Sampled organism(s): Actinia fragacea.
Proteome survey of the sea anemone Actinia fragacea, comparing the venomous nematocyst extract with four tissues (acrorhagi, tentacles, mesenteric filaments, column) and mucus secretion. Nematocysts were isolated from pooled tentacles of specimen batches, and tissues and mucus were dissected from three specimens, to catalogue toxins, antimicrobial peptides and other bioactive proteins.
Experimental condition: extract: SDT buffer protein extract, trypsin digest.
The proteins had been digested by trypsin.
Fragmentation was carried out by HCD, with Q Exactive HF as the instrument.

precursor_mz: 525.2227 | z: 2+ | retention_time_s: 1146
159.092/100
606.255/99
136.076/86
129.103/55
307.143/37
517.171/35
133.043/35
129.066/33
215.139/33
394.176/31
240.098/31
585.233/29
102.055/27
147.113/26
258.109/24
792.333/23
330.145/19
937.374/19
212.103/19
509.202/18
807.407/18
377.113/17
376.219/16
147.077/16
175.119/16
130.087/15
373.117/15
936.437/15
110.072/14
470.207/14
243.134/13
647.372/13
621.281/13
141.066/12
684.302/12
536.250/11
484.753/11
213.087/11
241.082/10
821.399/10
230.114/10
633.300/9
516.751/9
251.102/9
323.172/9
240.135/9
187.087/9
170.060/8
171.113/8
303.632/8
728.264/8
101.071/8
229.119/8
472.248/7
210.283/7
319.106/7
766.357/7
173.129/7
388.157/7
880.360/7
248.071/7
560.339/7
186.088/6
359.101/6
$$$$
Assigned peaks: 147.113 -> y1 +K; 394.176 -> y3 +C(+57.02)S; 509.202 -> y4 +D; 606.255 -> y5 +P; 303.632 -> y5++; 792.333 -> y6 +W; 258.109 -> b2 +EQ; 129.103 -> y1-H2O; 130.087 -> y1-NH3; 388.157 -> y6-NH3++; 240.098 -> b2-H2O; 241.082 -> b2-NH3; 102.055 -> a1; 230.114 -> a2; 373.117 -> int. PDC(+57.02); 101.071 -> imm. Q; 133.043 -> imm. C(cam); 159.092 -> imm. W
Interpretation: EQWPDC(+57.02)SK
Match probability: 98%
Elemental formula: C44H64N12O16S; Calculated mass: 1048.4284 Da; Cleavages seen: 5 of 7; Measured neutral mass: 1048.431 Da; Order not fixed by the main ion series: E1-Q2, C6-S7